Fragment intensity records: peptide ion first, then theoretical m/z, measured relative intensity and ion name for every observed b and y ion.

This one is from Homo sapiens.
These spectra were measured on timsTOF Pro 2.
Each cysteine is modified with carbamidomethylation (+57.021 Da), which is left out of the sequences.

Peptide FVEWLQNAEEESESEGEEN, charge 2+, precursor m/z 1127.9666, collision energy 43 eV
262.103 : 56 y2
376.187 : 37 b3
391.146 : 49 y3
448.167 : 44 y4
562.266 : 73 b4
577.210 : 30 y5
664.242 : 58 y6
675.350 : 52 b5
793.285 : 70 y7
803.409 : 69 b6
880.317 : 37 y8
917.452 : 49 b7
988.489 : 35 b8
1009.359 : 41 y9
1117.531 : 100 b9
1138.402 : 46 y10
1246.574 : 61 b10
1267.444 : 18 y11
1338.482 : 40 y12
1375.616 : 56 b11
1452.525 : 15 y13
1462.649 : 42 b12
1580.583 : 62 y14
1591.691 : 75 b13

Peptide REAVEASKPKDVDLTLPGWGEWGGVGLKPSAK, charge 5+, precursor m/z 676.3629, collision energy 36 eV
305.182 : 33 y3
350.721 : 48 y7++
402.235 : 33 y4
456.257 : 37 b4
457.277 : 76 y10++
530.330 : 21 y5
550.317 : 33 y11++
585.299 : 34 b5
606.323 : 24 b11++
643.349 : 46 y13++
643.414 : 32 y6
655.857 : 50 b12++
656.336 : 72 b6
700.435 : 34 y7
713.370 : 41 b13++
736.388 : 25 y14++
743.368 : 35 b7
764.899 : 39 y15++
769.912 : 55 b14++
799.504 : 21 y8
813.425 : 100 y16++
820.436 : 93 b15++
856.525 : 41 y9
869.967 : 38 y17++
871.463 : 24 b8
876.978 : 51 b16++
913.547 : 13 y10
1034.547 : 30 y20++
1099.626 : 22 y11
1211.638 : 31 b11
1228.668 : 19 y12
1285.690 : 26 y13
1310.706 : 15 b12

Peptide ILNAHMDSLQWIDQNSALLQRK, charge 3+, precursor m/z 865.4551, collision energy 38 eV
227.175 : 100 b2
341.218 : 64 b3
412.255 : 64 b4
431.272 : 54 y3
529.309 : 12 y9++
544.357 : 13 y4
549.314 : 42 b5
562.282 : 49 b10++
586.823 : 86 y10++
643.365 : 91 y11++
655.322 : 76 b11++
657.441 : 17 y5
680.355 : 53 b6
711.864 : 66 b12++
728.478 : 81 y6
769.377 : 61 b13++
795.382 : 58 b7
815.510 : 44 y7
856.976 : 71 y14++
882.414 : 58 b8
929.553 : 51 y8
995.498 : 19 b9
1023.525 : 61 y17++
1057.611 : 48 y9
1092.055 : 81 y18++
1123.556 : 68 b10
1127.573 : 6 y19++
1172.638 : 22 y10
1184.595 : 54 y20++
1309.636 : 7 b11
1537.747 : 28 b13

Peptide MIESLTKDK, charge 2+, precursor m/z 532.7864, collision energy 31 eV
245.132 : 29 b2
262.140 : 20 y2
374.174 : 14 b3
390.235 : 36 y3
461.206 : 18 b4
491.282 : 24 y4
574.291 : 16 b5
604.366 : 11 y5
675.338 : 49 b6
691.398 : 68 y6
803.433 : 14 b7
820.441 : 100 y7
918.460 : 16 b8
933.525 : 22 y8

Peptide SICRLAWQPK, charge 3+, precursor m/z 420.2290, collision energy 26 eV
244.166 : 90 y2
259.131 : 69 b4++
449.767 : 52 y7++
508.261 : 100 b8++
517.255 : 87 b4
529.782 : 75 y8++
558.303 : 79 y4
586.324 : 80 y9++
629.341 : 45 y5
630.339 : 56 b5
701.376 : 52 b6
742.425 : 55 y6

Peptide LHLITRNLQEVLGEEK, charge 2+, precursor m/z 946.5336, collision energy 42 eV
251.150 : 72 b2
364.234 : 69 b3
462.219 : 100 y4
575.304 : 72 y5
803.415 : 53 y7
1218.695 : 88 b10

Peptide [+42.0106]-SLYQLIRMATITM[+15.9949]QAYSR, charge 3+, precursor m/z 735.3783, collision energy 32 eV
496.251 : 79 y4
534.256 : 97 b4
647.340 : 80 b5
760.424 : 100 b6
872.393 : 76 y7
890.460 : 74 b15++
981.500 : 32 y16++
985.477 : 44 y8
1015.508 : 38 b17++

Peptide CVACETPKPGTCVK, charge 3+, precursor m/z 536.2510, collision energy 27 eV
260.106 : 32 b2
331.143 : 29 b3
494.268 : 33 y9++
638.805 : 31 y11++
661.334 : 58 y6
674.323 : 100 y12++
723.858 : 80 y13++
886.482 : 26 y8
987.529 : 27 y9
1201.534 : 9 b11

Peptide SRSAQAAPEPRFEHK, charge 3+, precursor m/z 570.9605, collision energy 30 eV
301.156 : 76 b6++
520.270 : 83 y8++
530.268 : 49 b5
560.283 : 65 y4
601.305 : 50 b6
690.855 : 65 y12++
714.355 : 67 b13++
769.395 : 61 b8
898.438 : 14 b9
1039.532 : 100 y8